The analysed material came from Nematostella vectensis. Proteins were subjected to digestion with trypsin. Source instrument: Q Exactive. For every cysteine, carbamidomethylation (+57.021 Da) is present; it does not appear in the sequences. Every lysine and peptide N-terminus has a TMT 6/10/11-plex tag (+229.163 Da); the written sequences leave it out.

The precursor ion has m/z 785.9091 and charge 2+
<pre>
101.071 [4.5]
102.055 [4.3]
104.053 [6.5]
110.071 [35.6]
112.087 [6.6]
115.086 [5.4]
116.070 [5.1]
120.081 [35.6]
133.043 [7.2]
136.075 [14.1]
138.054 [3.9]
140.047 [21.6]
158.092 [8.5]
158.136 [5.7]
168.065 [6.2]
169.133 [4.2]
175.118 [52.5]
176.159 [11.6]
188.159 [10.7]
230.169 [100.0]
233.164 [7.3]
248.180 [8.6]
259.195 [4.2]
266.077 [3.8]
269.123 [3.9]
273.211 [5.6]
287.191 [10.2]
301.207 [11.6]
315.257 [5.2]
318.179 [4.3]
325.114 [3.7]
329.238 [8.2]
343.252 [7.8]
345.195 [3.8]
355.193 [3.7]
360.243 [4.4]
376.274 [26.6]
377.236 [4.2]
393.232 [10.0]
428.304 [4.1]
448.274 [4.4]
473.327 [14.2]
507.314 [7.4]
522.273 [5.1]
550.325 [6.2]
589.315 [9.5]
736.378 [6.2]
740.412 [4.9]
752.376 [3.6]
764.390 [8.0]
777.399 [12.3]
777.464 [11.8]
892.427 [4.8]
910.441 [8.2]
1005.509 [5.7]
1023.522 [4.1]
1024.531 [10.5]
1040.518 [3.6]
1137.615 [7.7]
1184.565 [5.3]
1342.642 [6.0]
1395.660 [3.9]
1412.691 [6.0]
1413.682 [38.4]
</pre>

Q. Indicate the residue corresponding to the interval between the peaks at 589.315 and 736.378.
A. Observed 147.063, residue mass 147.068, matched to phenylalanine (F).

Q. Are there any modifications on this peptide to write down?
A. Nope.

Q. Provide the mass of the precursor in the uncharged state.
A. In daltons, 1569.804, from (m/z − 1.00728) × 2.

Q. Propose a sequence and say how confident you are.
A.
#1 GTGSGFSSLLMER, 99%

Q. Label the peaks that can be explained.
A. 102.055 = immonium E, 104.053 = immonium M, 112.087 = immonium R-NH3, 120.081 = immonium F, 158.092 = y(1)-NH3, 175.118 = y(1), 230.169 = tag ion, 259.195 = a(1), 287.191 = b(1), 360.243 = a(2), 589.315 = b(5), 736.378 = b(6), 777.399 = precursor-NH3^2+, 892.427 = b(8)-H2O, 910.441 = b(8), 1005.509 = b(9)-H2O, 1023.522 = b(9)

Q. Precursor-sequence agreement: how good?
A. Calculation gives m/z 785.9085, hence an error of +0.8 ppm.

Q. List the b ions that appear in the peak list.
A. b1, b5, b6, b8 and b9.

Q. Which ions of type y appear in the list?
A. y1.

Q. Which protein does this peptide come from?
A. Tubulin alpha chain (NEMVEDRAFT_v1g202466, A7RUT1), residues 144 to 156; it is shared, with other genes numbering 12.